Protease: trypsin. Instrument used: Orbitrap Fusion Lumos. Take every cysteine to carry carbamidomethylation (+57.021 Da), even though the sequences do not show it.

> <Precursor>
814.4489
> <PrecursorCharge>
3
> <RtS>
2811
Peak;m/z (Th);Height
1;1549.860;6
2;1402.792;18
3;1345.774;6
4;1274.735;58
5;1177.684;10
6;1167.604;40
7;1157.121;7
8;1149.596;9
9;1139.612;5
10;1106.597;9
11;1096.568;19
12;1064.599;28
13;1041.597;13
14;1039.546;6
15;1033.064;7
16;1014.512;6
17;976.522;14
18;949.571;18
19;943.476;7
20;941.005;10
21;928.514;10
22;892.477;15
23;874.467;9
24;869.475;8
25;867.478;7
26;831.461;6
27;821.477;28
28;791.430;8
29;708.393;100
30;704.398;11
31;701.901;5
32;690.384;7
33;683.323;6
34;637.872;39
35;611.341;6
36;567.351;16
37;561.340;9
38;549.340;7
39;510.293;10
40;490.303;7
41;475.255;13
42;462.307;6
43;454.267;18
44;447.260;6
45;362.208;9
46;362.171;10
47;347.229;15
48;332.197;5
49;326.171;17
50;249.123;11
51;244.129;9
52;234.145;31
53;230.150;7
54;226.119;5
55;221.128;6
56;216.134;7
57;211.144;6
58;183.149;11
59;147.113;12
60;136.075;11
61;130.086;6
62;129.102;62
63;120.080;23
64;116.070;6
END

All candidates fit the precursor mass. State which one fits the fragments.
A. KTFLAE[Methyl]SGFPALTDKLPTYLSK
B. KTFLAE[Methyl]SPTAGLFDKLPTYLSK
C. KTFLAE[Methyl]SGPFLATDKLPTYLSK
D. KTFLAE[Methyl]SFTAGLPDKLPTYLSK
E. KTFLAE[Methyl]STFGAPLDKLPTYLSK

The answer is KTFLAE[Methyl]STFGAPLDKLPTYLSK, option E. Matched fragment ions of the b and y series: 21 for A, 21 for B, 21 for C, 27 for D and 32 for E.

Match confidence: 0.90
Fragment matches: y6 (708.393); y1-H2O (129.102); y11 (1274.735); b11 (1167.604); y11++ (637.872); y2 (234.145); y9 (1064.599); y7 (821.477); imm F (120.080); b10 (1096.568); int. PLDK (454.267); y13 (1402.792); y8 (949.571); int. PLD (326.171); int. PLDKL (567.351); b8 (892.477); y3 (347.229); y18++ (976.522); int. FLAE[Methyl] (475.255); y1 (147.113); int. TF (249.123); imm Y (136.075); b6 (704.398); int. PL-CO (183.149); y10 (1177.684); y4 (510.293); y17++ (941.005); int. PTY (362.171); y20++ (1106.597); b5 (561.340); int. DK (244.129); b11-H2O (1149.596); b8-H2O (874.467); int. TFL (362.208); b7 (791.430); y16++ (869.475); y19++ (1033.064); b2 (230.150); y6-H2O (690.384); b4 (490.303); y21++ (1157.121); b16++ (867.478); y2-H2O (216.134); b9 (1039.546); int. PL (211.144); y1-NH3 (130.086); int. TF-CO (221.128); y5 (611.341); y12 (1345.774); y14 (1549.860); a4 (462.307); int. FLA (332.197); y13++ (701.901); b21-NH3++ (1139.612); int. GAP (226.119)